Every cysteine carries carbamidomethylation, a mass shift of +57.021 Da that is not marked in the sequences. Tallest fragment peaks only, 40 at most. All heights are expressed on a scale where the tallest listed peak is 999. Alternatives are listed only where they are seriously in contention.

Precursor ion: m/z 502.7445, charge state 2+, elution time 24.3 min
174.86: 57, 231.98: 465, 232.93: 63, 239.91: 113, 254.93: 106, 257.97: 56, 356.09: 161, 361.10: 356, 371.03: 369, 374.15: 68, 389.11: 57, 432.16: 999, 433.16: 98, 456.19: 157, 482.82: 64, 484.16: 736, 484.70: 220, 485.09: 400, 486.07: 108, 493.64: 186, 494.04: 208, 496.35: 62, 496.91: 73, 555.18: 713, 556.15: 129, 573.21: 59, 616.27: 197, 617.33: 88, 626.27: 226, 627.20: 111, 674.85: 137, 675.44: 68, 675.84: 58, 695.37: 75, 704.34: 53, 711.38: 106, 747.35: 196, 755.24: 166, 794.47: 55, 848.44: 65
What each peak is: 231.98 [y2] | 239.91 [b2-H2O] | 257.97 [b2] | 361.10 [y3 or a3] | 371.03 [b3-H2O] | 374.15 [y7++] | 389.11 [b3] | 432.16 [y4] | 433.16 [y4 13C] | 484.16 [b4-H2O] | 493.64 [prec-H2O++] | 555.18 [b5-H2O] | 573.21 [b5] | 616.27 [y6] | 617.33 [y6 13C] | 626.27 [b6-H2O] | 747.35 [y7] | 755.24 [b7-H2O]
Possible peptides:
1. EQMLAAEGR, probability 0.99
Modified residues: none
Intensity explained: 67%
Cleavages seen: 4 of 8
Observed mass: 1003.474 Da
Residues the ladder does not order: E1-Q2, L4-A5, A6-E7, G8-R9

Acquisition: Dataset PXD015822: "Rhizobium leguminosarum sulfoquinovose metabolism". Organism of origin: Rhizobium cf. leguminosarum. Conditions of this sample: material: whole cell lysate; treatment: sulfoquinovose. Proteolytic enzyme: trypsin. Tandem mass spectra were obtained on LTQ Orbitrap Elite by means of CID fragmentation. Low-resolution MS/MS; allow 0.5 m/z on fragment masses.